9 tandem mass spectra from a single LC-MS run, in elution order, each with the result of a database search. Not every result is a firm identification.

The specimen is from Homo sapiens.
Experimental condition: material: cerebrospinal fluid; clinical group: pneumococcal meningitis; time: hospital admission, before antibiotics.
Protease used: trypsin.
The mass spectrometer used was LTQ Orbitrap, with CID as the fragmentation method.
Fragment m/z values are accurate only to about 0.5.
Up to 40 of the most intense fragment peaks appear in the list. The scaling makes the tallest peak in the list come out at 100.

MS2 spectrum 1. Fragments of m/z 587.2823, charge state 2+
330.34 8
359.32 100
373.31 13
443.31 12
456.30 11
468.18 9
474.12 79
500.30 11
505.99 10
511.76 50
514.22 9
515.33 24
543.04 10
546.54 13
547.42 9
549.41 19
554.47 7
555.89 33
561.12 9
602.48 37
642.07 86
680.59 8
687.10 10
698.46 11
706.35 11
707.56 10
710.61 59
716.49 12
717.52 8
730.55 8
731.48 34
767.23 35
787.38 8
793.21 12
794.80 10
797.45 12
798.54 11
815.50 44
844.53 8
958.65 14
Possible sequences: {"[Carbamidomethyl]-GSQLEDQALR": "35%", "anything else": "65%"}
Measured neutral mass: 1172.550 Da
Peak assignments:
y3+: 359.32
y5+: 602.48
y6+: 731.48
y7+: 844.53
b3+: 330.34
b4+: 443.31
b7+: 815.50
b5-H2O+: 554.47
b7-H2O+: 797.45
a7+: 787.38

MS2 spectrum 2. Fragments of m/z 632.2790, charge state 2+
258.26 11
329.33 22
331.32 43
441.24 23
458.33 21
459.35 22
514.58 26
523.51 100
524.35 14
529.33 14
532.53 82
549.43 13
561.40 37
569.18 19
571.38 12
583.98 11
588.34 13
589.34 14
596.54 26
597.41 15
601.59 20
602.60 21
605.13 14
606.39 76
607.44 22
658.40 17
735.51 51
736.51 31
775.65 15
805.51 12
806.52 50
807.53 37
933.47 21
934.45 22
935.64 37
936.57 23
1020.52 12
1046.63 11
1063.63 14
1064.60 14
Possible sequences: {"AEQEAEFQSPK": "99%"}
Modified residues: none | Molecular formula: C54H82N14O21 | Theoretical neutral mass: 1262.5779 Da | Mass error: -27.2 ppm | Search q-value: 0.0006 | Protein's organism: Homo sapiens | Measured neutral mass: 1262.543 Da
Peak assignments:
y3+: 331.32
y4+: 459.35
y5+: 606.39
y6+: 735.51
y7+: 806.52
y8+: 935.64
y9+: 1063.63
y9++: 532.53
b3+: 329.33
b4+: 458.33
b5+: 529.33
b6+: 658.40
b7+: 805.51
b8+: 933.47
b9+: 1020.52
y9-NH3+: 1046.63
y9-H2O++: 523.51
b4-NH3+: 441.24
y5+ iso1: 607.44
y6+ iso1: 736.51
y8+ iso1: 936.57

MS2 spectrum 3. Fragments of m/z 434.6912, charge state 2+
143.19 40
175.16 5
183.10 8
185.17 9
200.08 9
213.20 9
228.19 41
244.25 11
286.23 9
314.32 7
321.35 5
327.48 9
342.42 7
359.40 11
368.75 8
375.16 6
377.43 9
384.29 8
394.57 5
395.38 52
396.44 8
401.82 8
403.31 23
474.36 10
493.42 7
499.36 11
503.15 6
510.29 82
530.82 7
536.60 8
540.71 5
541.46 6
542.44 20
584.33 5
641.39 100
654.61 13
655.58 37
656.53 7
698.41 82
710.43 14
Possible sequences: no reliable match
Measured neutral mass: 867.368 Da

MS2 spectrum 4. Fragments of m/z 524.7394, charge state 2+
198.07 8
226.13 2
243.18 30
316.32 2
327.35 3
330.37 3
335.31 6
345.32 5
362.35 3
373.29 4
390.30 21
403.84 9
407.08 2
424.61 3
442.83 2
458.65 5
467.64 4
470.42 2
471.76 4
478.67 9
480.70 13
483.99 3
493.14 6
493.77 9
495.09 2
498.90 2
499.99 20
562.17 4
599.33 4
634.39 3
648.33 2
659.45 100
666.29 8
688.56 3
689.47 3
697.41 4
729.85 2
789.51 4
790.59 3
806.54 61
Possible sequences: {"[Carbamidomethyl]-GQFPNLC[Carbamidomethyl]R": "80%", "anything else": "20%"}
Measured neutral mass: 1047.464 Da
Peak assignments:
y2+: 335.31
y5+: 659.45
y5++: 330.37
y6+: 806.54
y6++: 403.84
b2+: 243.18
b3+: 390.30
y6-NH3+: 789.51
b2-NH3+: 226.13
b3-NH3+: 373.29
b6-NH3+: 697.41
a3+: 362.35

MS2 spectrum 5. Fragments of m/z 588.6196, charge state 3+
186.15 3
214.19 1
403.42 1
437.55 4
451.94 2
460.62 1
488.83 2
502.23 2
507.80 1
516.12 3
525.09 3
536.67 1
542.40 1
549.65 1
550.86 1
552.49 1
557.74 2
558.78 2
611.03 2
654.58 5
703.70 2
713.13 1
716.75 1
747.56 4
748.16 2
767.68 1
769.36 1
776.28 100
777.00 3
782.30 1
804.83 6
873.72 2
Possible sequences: {"[Carbamidomethyl]-GVGWSHPLPQC[Carbamidomethyl]EIVK": "65%", "anything else": "35%"}
Measured neutral mass: 1762.837 Da
Peak assignments:
y11++: 654.58
y12++: 747.56
a2+: 186.15
y6+ or y13++: 776.28

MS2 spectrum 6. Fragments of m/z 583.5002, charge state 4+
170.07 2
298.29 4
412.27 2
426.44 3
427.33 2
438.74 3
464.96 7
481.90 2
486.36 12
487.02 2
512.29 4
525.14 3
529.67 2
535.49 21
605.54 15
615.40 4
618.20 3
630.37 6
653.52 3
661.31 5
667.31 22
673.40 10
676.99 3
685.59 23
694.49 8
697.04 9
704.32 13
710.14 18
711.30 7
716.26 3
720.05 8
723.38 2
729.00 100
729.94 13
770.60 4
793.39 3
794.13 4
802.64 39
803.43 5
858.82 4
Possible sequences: {"WQQ[Deamidated]GNIFSC[Carbamidomethyl]SVM[Oxidation]HEALHNR": "45%", "WQQGN[Deamidated]IFSC[Carbamidomethyl]SVM[Oxidation]HEALHNR": "35%", "WQ[Deamidated]QGNIFSC[Carbamidomethyl]SVM[Oxidation]HEALHNR": "15%"}
Localization is not certain.
Protein's organism: Homo sapiens | Measured neutral mass: 2329.972 Da
Peak assignments (top candidate):
y8++: 512.29
y11++: 685.59
y12++: 729.00
y12+++: 486.36
y13++: 802.64
y13+++: 535.49
y14++: 858.82
y17+++: 673.40
b5+: 615.40
y10++ or b10++: 605.54
y17-H2O+++ or y17-NH3+++: 667.31

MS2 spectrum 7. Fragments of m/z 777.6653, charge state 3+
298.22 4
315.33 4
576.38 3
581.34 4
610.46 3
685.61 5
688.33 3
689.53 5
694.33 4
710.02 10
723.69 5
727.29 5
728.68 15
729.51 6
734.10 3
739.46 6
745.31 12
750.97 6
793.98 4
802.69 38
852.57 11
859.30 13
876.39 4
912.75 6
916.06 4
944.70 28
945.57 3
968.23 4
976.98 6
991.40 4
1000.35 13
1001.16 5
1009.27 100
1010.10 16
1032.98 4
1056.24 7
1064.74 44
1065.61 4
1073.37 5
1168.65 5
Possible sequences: {"WQQGN[Deamidated]IFSC[Carbamidomethyl]SVM[Oxidation]HEALHNR": "10%", "WQQ[Deamidated]GNIFSC[Carbamidomethyl]SVM[Oxidation]HEALHNR": "10%", "WQQGNIFSC[Carbamidomethyl]SVM[Oxidation]HEALHN[Deamidated]R": "10%", "anything else": "70%"}
Localization is not certain.
Measured neutral mass: 2329.974 Da
Peak assignments (top candidate):
y5+: 610.46
y6+: 739.46
y7+: 876.39
y11++: 685.61
y13++: 802.69
y17++: 1009.27
b2+: 315.33
b14-H2O++: 852.57
y18-H2O+++ or y18-NH3+++: 710.02
y12++ or b12++: 728.68
y14++ or y7-NH3+: 859.30
b16-H2O++ or y16++: 944.70
y17-H2O++ or y17-NH3++: 1000.35

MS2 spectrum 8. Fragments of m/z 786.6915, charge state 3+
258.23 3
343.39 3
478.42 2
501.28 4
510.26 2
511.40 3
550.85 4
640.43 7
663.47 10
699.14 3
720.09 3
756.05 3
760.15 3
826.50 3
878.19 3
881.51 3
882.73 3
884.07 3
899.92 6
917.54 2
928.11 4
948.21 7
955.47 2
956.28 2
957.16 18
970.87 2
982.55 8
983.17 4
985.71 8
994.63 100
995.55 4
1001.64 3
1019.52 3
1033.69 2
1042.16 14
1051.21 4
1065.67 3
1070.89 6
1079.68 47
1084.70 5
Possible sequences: {"SLGLPENHIVFPVPIDQC[Carbamidomethyl]IDG with a calcium ion in place of two protons (+37.947 Da) (unlocalised)": "40%", "anything else": "60%"}
Measured neutral mass: 2357.053 Da
Peak assignments:
y8+: 955.47
y15++: 881.51
y17++: 994.63
y18++: 1051.21
y19++: 1079.68
b3+: 258.23
b16++: 884.07
b17++: 948.21
b19++: 1084.70
y17-H2O++: 985.71
y18-H2O++: 1042.16

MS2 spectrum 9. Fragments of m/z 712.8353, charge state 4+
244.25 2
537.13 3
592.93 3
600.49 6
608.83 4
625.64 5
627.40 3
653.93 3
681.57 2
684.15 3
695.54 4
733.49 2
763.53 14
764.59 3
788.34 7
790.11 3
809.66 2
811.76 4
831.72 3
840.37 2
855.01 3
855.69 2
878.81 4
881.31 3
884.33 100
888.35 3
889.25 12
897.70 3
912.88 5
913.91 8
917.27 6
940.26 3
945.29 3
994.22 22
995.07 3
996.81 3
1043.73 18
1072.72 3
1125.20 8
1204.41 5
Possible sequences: {"VVSMDENFHPLNELIPLVYIQDPK plus a calcium ion in place of two protons (+37.947 Da), site not determined": "90%"}
Protein's organism: Homo sapiens | Measured neutral mass: 2847.312 Da
Peak assignments:
y5+: 600.49
y6+: 763.53
y9+: 1072.72
y12++: 733.49
y22+++: 884.33
b15++: 889.25
b17++: 994.22
b18++: 1043.73
b19++: 1125.20
y6+ iso1: 764.59